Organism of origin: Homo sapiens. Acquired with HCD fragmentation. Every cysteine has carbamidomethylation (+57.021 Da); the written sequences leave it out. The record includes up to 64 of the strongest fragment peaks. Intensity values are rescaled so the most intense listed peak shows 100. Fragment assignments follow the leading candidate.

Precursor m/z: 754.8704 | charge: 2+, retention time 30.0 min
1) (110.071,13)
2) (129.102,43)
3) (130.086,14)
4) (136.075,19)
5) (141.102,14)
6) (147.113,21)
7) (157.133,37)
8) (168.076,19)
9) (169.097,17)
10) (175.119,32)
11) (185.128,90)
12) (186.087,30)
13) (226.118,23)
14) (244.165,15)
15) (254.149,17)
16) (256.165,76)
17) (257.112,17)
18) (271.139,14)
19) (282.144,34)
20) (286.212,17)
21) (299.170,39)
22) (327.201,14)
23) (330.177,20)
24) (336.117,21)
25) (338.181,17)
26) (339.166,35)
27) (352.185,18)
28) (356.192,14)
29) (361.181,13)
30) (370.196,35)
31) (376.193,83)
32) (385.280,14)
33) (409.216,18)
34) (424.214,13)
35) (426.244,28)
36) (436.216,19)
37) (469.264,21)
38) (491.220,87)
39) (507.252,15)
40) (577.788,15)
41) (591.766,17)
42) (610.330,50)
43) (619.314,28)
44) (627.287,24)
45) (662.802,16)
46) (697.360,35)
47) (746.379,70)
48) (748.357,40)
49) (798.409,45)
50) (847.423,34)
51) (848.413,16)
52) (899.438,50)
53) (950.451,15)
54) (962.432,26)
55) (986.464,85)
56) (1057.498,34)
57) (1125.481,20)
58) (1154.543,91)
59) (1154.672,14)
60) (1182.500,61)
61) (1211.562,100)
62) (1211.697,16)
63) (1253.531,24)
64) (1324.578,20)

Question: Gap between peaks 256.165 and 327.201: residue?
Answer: For a gap of 71.036, the match is alanine (A), with residue mass 71.037.

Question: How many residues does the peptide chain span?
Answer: 14 residues in total.

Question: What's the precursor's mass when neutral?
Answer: 1507.726 Da = 2 × (m/z − 1.00728).

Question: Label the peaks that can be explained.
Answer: y_1 +R at 175.119, y_3 +NS at 376.193, y_4 +N(deam) at 491.220, y_5 +K at 619.314, y_6 +E at 748.357, y_7 +V at 847.423, y_7++ at 424.214, y_10++ +GYD at 591.766, y_11++ +A at 627.287, y_12++ +A at 662.802, b_2 +LA at 185.128, b_3 +A at 256.165, b_4 +A at 327.201, a_2 at 157.133, internal-AAAG at 271.139, internal-GYD at 336.117, Y immonium at 136.075

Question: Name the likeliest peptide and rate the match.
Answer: {"LAAAGYDVEKN(deam)NSR": 0.98}
Likely interfering peptide: QGLGPASTTSPSPGPR [z=2] - b_2 at 186.087, b_3 at 299.170, b_4 at 356.192, y_4 at 426.244, y_6 at 610.330, y_7 at 697.360, y_8 at 798.409